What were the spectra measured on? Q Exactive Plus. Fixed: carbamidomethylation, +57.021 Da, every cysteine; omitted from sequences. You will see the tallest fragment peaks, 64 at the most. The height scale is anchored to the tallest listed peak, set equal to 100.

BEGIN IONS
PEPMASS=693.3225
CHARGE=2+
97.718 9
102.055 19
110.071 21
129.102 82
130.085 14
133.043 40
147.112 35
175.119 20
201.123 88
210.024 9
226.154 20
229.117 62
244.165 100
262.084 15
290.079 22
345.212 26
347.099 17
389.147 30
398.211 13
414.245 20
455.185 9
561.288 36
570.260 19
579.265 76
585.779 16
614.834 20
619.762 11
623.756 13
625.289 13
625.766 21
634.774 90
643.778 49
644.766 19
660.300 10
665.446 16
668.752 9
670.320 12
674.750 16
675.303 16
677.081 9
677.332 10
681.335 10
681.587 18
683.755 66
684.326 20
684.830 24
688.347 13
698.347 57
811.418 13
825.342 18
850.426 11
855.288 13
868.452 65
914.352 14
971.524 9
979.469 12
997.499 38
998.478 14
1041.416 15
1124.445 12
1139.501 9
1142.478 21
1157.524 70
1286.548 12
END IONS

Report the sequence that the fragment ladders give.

From precursor m/z 693.3225 and charge 2+, the neutral mass comes to 1384.630 Da.

Stepping through the y ions from the C-terminus, beginning from water plus a proton (19.018):
y1 147.112: +128.094 = K
y2 244.165: +97.053 = P
y3 345.212: +101.047 = T
y5 561.288: +216.076 = a gap that may be D + T, or E + S (this step gives no order)
y6 698.347: +137.059 = H
y7 811.418: +113.071 = L/I
y8 868.452: +57.034 = G
y9 997.499: +129.047 = E
y10 1157.524: +160.025 = C(+57.02)
y11 1286.548: +129.024 = E
Subtract the last y ion from the whole peptide (MH+): 99.09 = V

b ions read from the N-terminal end; the starting point is a proton (1.007):
b2 229.117: +228.110 = a gap that may be D + L/I, or E + V, or M + P (this step gives no order)
b3 389.147: +160.030 = C(+57.02)
b 825.342: +436.195 = residues left unassigned
b 1041.416: +216.074 = a gap that may be D + T, or E + S (this step gives no order)
b 1142.478: +101.062 = T
Between the last b ion and the whole peptide (MH+ - H2O): 225.15 = a gap that may be K + P (this step gives no order)

From these steps alone: VECEGLH[gap 216.074]TPK. I and L are not distinguished.

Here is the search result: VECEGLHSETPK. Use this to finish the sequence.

Gap 216.074 -> SE (216.075)
Calculated mass 1384.629 Da; observed 1384.630 Da.

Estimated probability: 99%
Ions assigned: 102.055: immonium E | 110.071: immonium H | 129.102: y1-H2O | 130.085: y1-NH3 | 133.043: immonium C(cam) | 147.112: y1 | 201.123: a2 | 226.154: y2-H2O | 229.117: b2 | 244.165: y2 | 262.084: int(EC-CO) | 290.079: int(EC) | 345.212: y3 | 347.099: int(CEG) | 389.147: b3 | 455.185: int(HSET) | 561.288: y5 | 570.260: y10-H2O++ | 579.265: y10++ | 634.774: y11-H2O++ | 643.778: y11++ | 684.326: precursor-H2O++ | 684.830: precursor-H2O++ 13C | 698.347: y6 | 811.418: y7 | 825.342: b7 | 850.426: y8-H2O | 868.452: y8 | 979.469: y9-H2O | 997.499: y9 | 1041.416: b9 | 1124.445: b10-H2O | 1139.501: y10-H2O | 1142.478: b10 | 1157.524: y10 | 1286.548: y11